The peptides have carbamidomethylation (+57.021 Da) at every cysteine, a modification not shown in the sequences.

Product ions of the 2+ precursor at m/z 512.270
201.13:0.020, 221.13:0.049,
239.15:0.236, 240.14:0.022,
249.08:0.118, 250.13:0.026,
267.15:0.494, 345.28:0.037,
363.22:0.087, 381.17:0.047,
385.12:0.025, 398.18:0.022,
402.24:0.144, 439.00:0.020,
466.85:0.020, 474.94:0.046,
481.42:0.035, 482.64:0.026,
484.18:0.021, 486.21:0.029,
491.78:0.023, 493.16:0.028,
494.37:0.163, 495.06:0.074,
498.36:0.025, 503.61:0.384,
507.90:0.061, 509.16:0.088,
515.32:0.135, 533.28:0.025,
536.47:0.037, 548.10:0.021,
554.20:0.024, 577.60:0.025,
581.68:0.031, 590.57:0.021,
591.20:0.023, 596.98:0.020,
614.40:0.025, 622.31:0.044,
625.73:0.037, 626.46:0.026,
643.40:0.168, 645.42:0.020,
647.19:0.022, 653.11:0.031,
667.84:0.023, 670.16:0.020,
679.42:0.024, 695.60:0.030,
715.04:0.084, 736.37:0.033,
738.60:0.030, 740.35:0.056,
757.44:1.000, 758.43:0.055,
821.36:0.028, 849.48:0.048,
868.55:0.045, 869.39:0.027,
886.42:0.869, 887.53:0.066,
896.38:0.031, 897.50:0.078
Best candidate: HENQLGGLR (99%)
Modified residues: none | Calculated mass: 1022.5257 Da | Share of listed intensity explained: 73% | Backbone bonds with an ion: 8 of 8 | Source protein: Myosin-4 (unc-54, P02566) | Taxon: Caenorhabditis elegans | Observed mass: 1022.525 Da | Order taken from the database: none
Marked peaks: {"a2+": 239.15, "b2-H2O+": 249.08, "b2+": 267.15, "y3+": 345.28, "b3-H2O+": 363.22, "b3+": 381.17, "y4+": 402.24, "y5-NH3+": 498.36, "precursor-H2O++": 503.61, "b4+": 509.16, "y5+": 515.32, "b5+": 622.31, "y6+": 643.40, "b6+": 679.42, "b7+": 736.37, "y7+": 757.44, "y7+ 13C": 758.43, "b8+": 849.48, "y8-H2O+": 868.55, "y8+": 886.42, "y8+ 13C": 887.53}

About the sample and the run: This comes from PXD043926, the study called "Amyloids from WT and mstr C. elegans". Taxon: Caenorhabditis elegans. Sample conditions: strain: N2; genotype: wild type; material: whole worms; time: young adult; extract: amyloid enrichment (water-recovered, NaCl-precipitated insoluble fraction). enzyme=trypsin. Measured on Orbitrap Fusion Lumos (HCD). Fragment m/z values are accurate only to about 0.5.